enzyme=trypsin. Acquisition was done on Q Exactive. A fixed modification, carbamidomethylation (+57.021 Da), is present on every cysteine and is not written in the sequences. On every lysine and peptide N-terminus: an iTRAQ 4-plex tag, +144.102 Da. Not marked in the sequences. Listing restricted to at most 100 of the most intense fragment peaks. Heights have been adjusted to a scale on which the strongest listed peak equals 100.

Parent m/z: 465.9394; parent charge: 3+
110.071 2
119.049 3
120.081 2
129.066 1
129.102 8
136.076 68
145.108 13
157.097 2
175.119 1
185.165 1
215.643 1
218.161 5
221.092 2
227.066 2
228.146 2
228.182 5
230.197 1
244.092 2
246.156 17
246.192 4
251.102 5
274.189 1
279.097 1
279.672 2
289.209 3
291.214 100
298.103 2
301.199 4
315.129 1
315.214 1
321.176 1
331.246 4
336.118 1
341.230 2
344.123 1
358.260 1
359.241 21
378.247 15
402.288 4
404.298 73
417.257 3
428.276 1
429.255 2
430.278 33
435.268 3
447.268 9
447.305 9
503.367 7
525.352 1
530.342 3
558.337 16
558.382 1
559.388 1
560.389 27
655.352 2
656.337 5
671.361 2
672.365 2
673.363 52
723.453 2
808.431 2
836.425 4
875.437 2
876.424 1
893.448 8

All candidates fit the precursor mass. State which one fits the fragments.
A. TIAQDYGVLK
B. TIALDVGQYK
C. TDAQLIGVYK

TIAQDYGVLK, labeled A. Matching b and y ions: 12 for A, 4 for B and 4 for C.

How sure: almost certain
Identified fragments:
- int. GV-CO, 129.10
- immonium Y, 136.08
- intact tag, 145.11
- int. GV, 157.10
- a1, 218.16
- int. YG, 221.09
- int. QD, 244.09
- b1, 246.16
- int. DY-CO, 251.10
- y1-NH3, 274.19
- int. DY, 279.10
- y1, 291.21
- int. AQD, 315.13
- a2, 331.25
- int. DYG, 336.12
- b2-H2O, 341.23
- b2, 359.24
- y2, 404.30
- b3, 430.28
- y3, 503.37
- a4, 530.34
- b4, 558.34
- y4, 560.39
- b5-H2O, 655.35
- b5-NH3, 656.34
- b5, 673.36
- y5, 723.45
- a6, 808.43
- b6, 836.43
- b7-H2O, 875.44
- b7-NH3, 876.42
- b7, 893.45